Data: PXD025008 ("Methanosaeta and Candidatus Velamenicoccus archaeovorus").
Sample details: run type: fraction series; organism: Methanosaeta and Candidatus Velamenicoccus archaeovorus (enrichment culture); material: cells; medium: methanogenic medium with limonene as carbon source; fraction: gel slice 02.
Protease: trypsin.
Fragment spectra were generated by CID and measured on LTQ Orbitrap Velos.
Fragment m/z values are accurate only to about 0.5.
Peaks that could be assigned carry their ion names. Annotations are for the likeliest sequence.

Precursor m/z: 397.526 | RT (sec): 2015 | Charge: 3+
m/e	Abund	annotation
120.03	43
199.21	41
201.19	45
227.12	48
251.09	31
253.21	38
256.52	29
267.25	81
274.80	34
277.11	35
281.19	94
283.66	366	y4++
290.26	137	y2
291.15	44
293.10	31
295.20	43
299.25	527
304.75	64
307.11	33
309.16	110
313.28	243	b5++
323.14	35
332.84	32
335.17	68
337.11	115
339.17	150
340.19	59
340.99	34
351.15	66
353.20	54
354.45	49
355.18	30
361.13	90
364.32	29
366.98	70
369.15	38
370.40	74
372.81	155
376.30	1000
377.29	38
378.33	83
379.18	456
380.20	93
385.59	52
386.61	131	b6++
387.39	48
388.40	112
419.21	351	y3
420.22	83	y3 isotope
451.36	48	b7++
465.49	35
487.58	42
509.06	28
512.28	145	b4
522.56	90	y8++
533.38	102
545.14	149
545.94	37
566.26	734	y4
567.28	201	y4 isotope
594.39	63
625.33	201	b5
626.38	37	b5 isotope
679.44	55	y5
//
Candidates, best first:
- M[+15.9949]NHLLFEDR (prob. 0.99)
Modifications: oxidation on M1 | Monoisotopic mass: 1189.5550 Da | Share of listed intensity explained: 37% | Backbone bonds with an ion: 5 of 8 | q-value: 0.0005 | Precursor neutral mass: 1189.556 Da | Order not fixed by the main ion series: N2-L4, D8-R9